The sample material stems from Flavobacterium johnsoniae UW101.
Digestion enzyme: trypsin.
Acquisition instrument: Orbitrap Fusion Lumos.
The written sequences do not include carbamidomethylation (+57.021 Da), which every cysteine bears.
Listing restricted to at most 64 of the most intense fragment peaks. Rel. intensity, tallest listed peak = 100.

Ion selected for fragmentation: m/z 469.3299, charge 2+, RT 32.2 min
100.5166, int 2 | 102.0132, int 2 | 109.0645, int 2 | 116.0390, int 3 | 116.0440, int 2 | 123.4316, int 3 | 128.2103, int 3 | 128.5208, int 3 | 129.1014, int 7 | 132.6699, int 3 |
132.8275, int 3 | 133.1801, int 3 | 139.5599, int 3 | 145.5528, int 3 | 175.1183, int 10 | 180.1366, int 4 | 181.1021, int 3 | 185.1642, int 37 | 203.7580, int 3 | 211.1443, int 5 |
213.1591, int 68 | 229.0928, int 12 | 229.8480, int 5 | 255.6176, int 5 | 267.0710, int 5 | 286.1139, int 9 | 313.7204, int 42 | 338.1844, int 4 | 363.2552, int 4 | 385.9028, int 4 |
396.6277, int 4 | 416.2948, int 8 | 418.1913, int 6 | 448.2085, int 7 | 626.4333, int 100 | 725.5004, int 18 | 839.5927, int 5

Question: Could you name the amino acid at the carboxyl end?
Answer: Arginine (R).

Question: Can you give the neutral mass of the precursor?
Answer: The m/z less the proton mass (1.00728), all multiplied by 2, is 936.645 Da.

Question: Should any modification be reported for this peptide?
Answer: The answer is no.

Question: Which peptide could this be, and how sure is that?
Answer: VLVPLLKR
Assignment confidence: 0.90
Alternative assignments: none in contention

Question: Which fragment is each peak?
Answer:
mz,ion
175.1183,y1
185.1642,a2
211.1443,internal PL
213.1591,b2
313.7204,y5²⁺
363.2552,y6²⁺
416.2948,y3
626.4333,y5
725.5004,y6